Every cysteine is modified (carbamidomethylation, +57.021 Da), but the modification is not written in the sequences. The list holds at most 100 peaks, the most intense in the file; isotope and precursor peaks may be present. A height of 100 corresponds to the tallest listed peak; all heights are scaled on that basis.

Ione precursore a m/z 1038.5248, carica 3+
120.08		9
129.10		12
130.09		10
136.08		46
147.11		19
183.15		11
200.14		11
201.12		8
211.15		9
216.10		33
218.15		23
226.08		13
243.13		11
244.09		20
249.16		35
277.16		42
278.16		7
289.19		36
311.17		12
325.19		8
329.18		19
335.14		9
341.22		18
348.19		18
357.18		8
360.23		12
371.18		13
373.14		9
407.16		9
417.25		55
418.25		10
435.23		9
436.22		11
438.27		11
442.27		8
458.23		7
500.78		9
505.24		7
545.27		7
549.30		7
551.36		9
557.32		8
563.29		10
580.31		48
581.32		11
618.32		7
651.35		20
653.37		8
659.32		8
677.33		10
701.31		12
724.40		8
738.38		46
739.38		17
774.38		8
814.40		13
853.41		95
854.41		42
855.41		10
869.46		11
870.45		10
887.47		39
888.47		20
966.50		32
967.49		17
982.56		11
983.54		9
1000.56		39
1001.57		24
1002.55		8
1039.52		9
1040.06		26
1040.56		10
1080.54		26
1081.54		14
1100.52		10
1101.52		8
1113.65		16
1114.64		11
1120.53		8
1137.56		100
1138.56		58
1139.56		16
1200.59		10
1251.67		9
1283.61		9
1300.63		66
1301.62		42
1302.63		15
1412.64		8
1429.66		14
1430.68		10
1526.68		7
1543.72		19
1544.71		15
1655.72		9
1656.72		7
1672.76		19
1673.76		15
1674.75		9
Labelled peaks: 147.11 (y1), 218.15 (y2), 289.19 (y3), 360.23 (y4), 417.25 (y5), 580.31 (y6), 651.35 (y7), 738.38 (y8), 853.41 (y9), 966.50 (y10), 1080.54 (y11), 1137.56 (y12), 1300.63 (y13), 1429.66 (y14), 1543.72 (y15), 1672.76 (y16), 277.16 (b2), 348.19 (b3), 435.23 (b4), 563.29 (b5), 677.33 (b7), 774.38 (b8), 887.47 (b9), 1000.56 (b10), 1113.65 (b11), 129.10 (y1-H2O), 130.09 (y1-NH3), 200.14 (y2-H2O), 201.12 (y2-NH3), 1120.53 (y12-NH3), 1283.61 (y13-NH3), 1412.64 (y14-NH3), 1526.68 (y15-NH3), 1655.72 (y16-NH3), 545.27 (b5-H2O), 659.32 (b7-H2O), 869.46 (b9-H2O), 870.45 (b9-NH3), 982.56 (b10-H2O), 983.54 (b10-NH3), 249.16 (a2), 183.15 (internal PI-CO), 211.15 (internal PI), 216.10 (internal SQ), 226.08 (internal EN-H2O), 243.13 (internal IE), 244.09 (internal EN), 311.17 (internal LSQ-H2O), 325.19 (internal GGPI), 329.18 (internal LSQ), 335.14 (internal YGN), 357.18 (internal IEN), 373.14 (internal ENE), 407.16 (internal NEY), 442.27 (internal ILSQ), 458.23 (internal SQIE), 136.08 (Y immonium), 278.16 (b2 13C), 418.25 (y5 13C), 581.32 (y6 13C), 739.38 (y8 13C), 854.41 (y9 13C), 855.41 (y9 13C2), 888.47 (b9 13C), 967.49 (y10 13C), 1001.57 (b10 13C), 1081.54 (y11 13C), 1138.56 (y12 13C), 1139.56 (y12 13C2), 1301.62 (y13 13C), 1302.63 (y13 13C2), 1544.71 (y15 13C), 1656.72 (y16-NH3 13C), 1673.76 (y16 13C), 1674.75 (y16 13C2)
Plausible peptides:
1. LYASQGGPIILSQIENEYGNIDSAYGAAAK, high, 99%
Mods: none; Monoisotopic mass: 3112.5353 Da; Intensity explained: 86%; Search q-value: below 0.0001

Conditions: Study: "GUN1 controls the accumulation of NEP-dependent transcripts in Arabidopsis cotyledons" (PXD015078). Sample source (organism): Arabidopsis thaliana. Sample details: strain: Col-0; genotype: wild type; material: seedlings (cotyledons); treatment: lincomycin; time: 6 days after sowing; extract: soluble protein fraction. Proteins were proteolysed with trypsin. Data acquired on Q Exactive.